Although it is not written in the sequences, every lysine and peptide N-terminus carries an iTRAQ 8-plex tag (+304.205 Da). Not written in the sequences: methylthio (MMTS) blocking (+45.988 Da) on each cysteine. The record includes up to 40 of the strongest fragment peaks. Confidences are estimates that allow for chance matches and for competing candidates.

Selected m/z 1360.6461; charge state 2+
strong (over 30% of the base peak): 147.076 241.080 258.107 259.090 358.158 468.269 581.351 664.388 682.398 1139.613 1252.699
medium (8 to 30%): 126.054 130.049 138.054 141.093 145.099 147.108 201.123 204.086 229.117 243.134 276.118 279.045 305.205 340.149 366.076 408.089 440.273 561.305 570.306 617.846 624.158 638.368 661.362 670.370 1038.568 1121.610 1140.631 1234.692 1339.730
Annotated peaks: 147.076 [y(1)]; 276.118 [y(2)]; 468.269 [b(1)]; 581.351 [b(2)]; 682.398 [b(3)]; 1038.568 [b(7)]; 1139.613 [b(8)]; 1252.699 [b(9)]; 1339.730 [b(10)]; 130.049 [y(1)-NH3]; 258.107 [y(2)-H2O]; 259.090 [y(2)-NH3]; 664.388 [b(3)-H2O]; 1121.610 [b(8)-H2O]; 1234.692 [b(9)-H2O]; 440.273 [a(1)]; 201.123 [internal LS]; 229.117 [internal EV]; 243.134 [internal IE]; 279.045 [internal CE]; 340.149 [internal EEV-H2O]; 358.158 [internal EEV]; 366.076 [internal SCE]; 408.089 [internal CEE]
Suggested sequence: YLTPSTATLSCEEEVEEVIEQ - 0.90
Modified residues: only the fixed ones
Molecular formula: C109[13C]7H186N25[15N]O44S2
Monoisotopic mass: 2719.2763 Da
Precursor mass error: +0.5 ppm
Share of listed intensity explained: 72%
Residues whose order the peaks leave open: P4-A7, C11-I19

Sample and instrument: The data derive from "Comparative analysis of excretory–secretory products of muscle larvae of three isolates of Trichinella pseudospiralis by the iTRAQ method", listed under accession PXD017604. Sample species: Trichinella pseudospiralis. Recorded for this sample: material: excretory-secretory products of muscle larvae; time: muscle larva stage; isolates mixed: USA, Australia, Russia (2 channels each). The enzyme used for digestion was trypsin. Acquired on Q Exactive.